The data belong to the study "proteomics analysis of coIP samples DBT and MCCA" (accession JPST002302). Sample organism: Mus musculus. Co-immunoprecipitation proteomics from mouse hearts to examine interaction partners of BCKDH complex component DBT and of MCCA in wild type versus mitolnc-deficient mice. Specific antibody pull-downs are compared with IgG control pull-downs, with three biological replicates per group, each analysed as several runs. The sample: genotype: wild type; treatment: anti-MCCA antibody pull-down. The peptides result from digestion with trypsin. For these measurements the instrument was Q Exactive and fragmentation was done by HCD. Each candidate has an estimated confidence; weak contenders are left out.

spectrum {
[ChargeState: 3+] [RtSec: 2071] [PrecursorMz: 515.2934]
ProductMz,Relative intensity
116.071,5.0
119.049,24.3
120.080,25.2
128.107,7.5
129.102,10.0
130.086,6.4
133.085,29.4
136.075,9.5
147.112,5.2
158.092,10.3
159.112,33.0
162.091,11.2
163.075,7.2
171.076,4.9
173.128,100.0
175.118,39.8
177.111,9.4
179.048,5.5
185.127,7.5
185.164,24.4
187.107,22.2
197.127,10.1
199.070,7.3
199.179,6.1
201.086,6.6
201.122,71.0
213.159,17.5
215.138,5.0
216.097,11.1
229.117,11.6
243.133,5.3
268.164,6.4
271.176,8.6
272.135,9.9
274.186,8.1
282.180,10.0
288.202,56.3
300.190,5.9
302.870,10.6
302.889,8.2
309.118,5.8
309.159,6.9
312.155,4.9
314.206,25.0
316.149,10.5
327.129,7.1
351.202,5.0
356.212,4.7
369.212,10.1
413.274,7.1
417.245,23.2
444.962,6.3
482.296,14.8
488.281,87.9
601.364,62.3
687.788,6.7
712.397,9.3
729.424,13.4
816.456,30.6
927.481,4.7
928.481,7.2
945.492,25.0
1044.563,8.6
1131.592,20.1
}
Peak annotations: 175.12 y1, 288.20 y2, 417.25 y3, 488.28 y4, 601.36 y5, 729.42 y6, 816.46 y7, 945.49 y8, 1044.56 y9, 1131.59 y10, 201.12 b2, 314.21 b3, 413.27 b4, 158.09 y1-NH3, 271.18 y2-NH3, 712.40 y6-NH3, 356.21 y6-H2O 2+, 927.48 y8-H2O, 482.30 b5-H2O, 173.13 a2, 159.11 int. VS-CO, 185.13 int. LA, 185.16 int. IV-CO, 187.11 int. VS, 201.09 int. AE, 213.16 int. IV, 215.14 int. EI-CO, 216.10 int. SQ, 229.12 int. VE, 243.13 int. EI, 282.18 int. IVS-H2O, 300.19 int. IVS, 316.15 int. SVE
Assignment: SLIVSVESQLAEIR
Estimated probability: 99%
Modified residues: none
Monoisotopic mass: 1542.8617 Da
Precursor mass error: -2.2 ppm
Bonds covered: 12 of 13
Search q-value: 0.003
Observed mass: 1542.858 Da
Specificity: one end was not made by the enzyme
Residues whose order the peaks leave open: S1-L2